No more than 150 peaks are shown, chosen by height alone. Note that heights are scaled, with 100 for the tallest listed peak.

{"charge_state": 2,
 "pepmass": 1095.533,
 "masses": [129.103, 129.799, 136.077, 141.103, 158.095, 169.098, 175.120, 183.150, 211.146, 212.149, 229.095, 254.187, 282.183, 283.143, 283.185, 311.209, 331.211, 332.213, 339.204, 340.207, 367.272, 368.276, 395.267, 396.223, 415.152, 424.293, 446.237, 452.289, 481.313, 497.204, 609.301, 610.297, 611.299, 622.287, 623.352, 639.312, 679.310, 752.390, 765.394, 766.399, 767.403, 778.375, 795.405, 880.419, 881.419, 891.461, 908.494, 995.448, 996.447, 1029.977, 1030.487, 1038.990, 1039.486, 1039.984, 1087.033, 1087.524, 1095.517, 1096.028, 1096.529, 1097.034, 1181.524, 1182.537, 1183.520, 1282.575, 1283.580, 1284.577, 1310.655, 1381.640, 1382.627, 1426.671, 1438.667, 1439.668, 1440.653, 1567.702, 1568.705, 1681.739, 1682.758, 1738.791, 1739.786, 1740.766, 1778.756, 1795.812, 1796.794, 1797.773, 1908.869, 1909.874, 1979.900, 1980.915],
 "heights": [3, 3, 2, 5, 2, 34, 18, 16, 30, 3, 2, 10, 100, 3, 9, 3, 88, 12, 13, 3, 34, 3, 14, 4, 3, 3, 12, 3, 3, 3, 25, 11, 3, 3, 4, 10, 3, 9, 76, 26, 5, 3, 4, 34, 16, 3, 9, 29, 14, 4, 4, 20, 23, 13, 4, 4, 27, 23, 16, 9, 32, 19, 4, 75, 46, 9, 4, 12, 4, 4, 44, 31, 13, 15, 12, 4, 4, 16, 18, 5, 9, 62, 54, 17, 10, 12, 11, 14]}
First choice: LPAIGGNEGVTWDDGVYDGVR
Certainty: 99%
Close rivals: none found
Share of listed intensity explained: 83%
Cleavages seen: 18 of 20
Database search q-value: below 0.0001
Neutral mass: 2189.051 Da
Peak assignments: 175.12 (y1), 331.21 (y3), 446.24 (y4), 609.30 (y5), 765.39 (y7), 880.42 (y8), 995.45 (y9), 1181.52 (y10), 1282.58 (y11), 1381.64 (y12), 1438.67 (y13), 1567.70 (y14), 1681.74 (y15), 1738.79 (y16), 1795.81 (y17), 1908.87 (y18), 1979.90 (y19), 1038.99 (y20²⁺), 211.15 (b2), 282.18 (b3), 395.27 (b4), 452.29 (b5), 623.35 (b7), 752.39 (b8), 908.49 (b10), 1310.66 (b13), 158.10 (y1-NH3), 1778.76 (y17-NH3), 1029.98 (y20-H2O²⁺), 891.46 (b10-NH3), 183.15 (a2), 254.19 (a3), 367.27 (a4), 424.29 (a5), 1087.03 (precursor-NH3²⁺), 141.10 (internal-PA-CO), 169.10 (internal-PA), 229.10 (internal-GGN), 339.20 (internal-PAIG), 396.22 (internal-PAIGG), 136.08 (immonium Y), 212.15 (b2+i), 283.19 (b3+i), 332.21 (y3+i), 340.21 (internal-PAIG+i), 368.28 (a4+i), 766.40 (y7+i), 767.40 (y7+2i), 881.42 (y8+i), 996.45 (y9+i), 1030.49 (y20-H2O²⁺+i), 1039.49 (y20²⁺+i), 1039.98 (y20²⁺+2i), 1182.54 (y10+i), 1283.58 (y11+i), 1284.58 (y11+2i), 1439.67 (y13+i), 1568.71 (y14+i), 1739.79 (y16+i), 1909.87 (y18+i), 1980.92 (y19+i)

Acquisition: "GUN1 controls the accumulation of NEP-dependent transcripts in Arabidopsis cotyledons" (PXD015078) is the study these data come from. organism=Arabidopsis thaliana. The sample: strain: Col-0; genotype: wild type; material: seedlings (cotyledons); treatment: lincomycin; time: 6 days after sowing; extract: soluble protein fraction. Proteolysis: trypsin. The mass spectrometer used for acquisition was Q Exactive.